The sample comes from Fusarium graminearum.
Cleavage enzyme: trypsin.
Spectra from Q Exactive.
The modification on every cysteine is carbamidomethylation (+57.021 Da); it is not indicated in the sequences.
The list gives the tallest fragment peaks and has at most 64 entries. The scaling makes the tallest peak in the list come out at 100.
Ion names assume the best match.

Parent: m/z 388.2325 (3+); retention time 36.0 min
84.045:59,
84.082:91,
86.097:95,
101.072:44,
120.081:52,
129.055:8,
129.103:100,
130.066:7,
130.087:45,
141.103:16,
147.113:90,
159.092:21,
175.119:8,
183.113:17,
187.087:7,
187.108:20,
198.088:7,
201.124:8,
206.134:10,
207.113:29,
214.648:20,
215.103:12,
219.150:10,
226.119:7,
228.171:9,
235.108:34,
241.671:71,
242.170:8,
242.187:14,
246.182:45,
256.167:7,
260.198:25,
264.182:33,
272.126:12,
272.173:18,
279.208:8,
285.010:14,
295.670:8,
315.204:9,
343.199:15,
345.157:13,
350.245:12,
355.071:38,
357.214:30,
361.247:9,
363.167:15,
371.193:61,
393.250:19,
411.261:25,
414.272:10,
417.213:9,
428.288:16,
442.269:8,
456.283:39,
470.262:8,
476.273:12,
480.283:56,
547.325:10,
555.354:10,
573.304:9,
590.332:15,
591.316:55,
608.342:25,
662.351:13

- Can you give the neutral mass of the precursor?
  1161.676 Da, found by subtracting 1.00728 from the m/z and multiplying the difference by 3.

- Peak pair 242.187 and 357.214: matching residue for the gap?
  For a gap of 115.027, the match is aspartate (D), with residue mass 115.027.

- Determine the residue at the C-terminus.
  Lysine, written K.

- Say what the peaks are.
  - 84.045: Imm-Q-NH3
- 84.082: Imm-K-NH3
- 86.097: Imm-L/I
- 101.072: Imm-Q
- 120.081: Imm-F
- 129.103: y1-H2O
- 130.087: y1-NH3
- 147.113: y1
- 228.171: y2-H2O
- 242.187: b2
- 246.182: y2
- 295.670: y5-H2O++
- 343.199: int KDV
- 345.157: int QSF-H2O
- 357.214: b3
- 363.167: int QSF
- 393.250: y3
- 428.288: a4
- 442.269: int KDVV
- 456.283: b4
- 480.283: y4
- 555.354: b5
- 590.332: y5-H2O
- 591.316: y5-NH3
- 608.342: y5

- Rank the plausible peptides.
  LKDVVQSFVK
Match confidence: 99%

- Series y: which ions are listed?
  y1, y2, y3, y4 and y5.

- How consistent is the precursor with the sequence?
  The theoretical m/z is 388.2325, which gives an error of -0.1 ppm.

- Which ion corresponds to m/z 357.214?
  At m/z 357.214 the ion is b3, which denotes the first 3 residues (LKD), charge 1+.

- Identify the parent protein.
  ATP synthase subunit alpha (FUG_LOCUS257806, A0A4U9F576, Gibberella zeae), residues 539 to 548.